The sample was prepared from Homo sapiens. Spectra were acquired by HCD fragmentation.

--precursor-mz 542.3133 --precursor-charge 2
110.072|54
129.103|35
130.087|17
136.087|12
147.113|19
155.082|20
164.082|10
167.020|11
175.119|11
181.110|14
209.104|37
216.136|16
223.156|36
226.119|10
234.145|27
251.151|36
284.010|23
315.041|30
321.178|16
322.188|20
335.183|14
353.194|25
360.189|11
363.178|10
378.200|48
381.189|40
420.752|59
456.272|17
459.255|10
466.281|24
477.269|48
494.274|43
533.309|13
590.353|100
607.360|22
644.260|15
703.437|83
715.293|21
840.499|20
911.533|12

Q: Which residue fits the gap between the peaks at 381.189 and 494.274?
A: A gap of 113.085 fits leucine or isoleucine (L/I), residue mass 113.084.

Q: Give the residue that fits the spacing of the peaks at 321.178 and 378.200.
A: With a residue mass of 57.021, glycine (G) matches the gap of 57.022.

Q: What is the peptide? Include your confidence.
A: ATAHIIVGSSK - 0.99

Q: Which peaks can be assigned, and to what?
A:
110.072	imm. H
129.103	y_1-H2O
130.087	y_1-NH3
147.113	y_1
155.082	b_2-H2O
181.110	int(AH-CO)
209.104	int(AH)
216.136	a_3
223.156	int(HI-CO)
226.119	b_3-H2O
234.145	y_2
251.151	int(HI)
321.178	y_3
322.188	int(AHI)
353.194	a_4
360.189	y_4-H2O
363.178	b_4-H2O
378.200	y_4
381.189	b_4
420.752	y_8++
456.272	y_9++
459.255	y_5-H2O
466.281	a_5
477.269	y_5
494.274	b_5
533.309	precursor-H2O++
590.353	y_6
607.360	b_6
703.437	y_7
840.499	y_8
911.533	y_9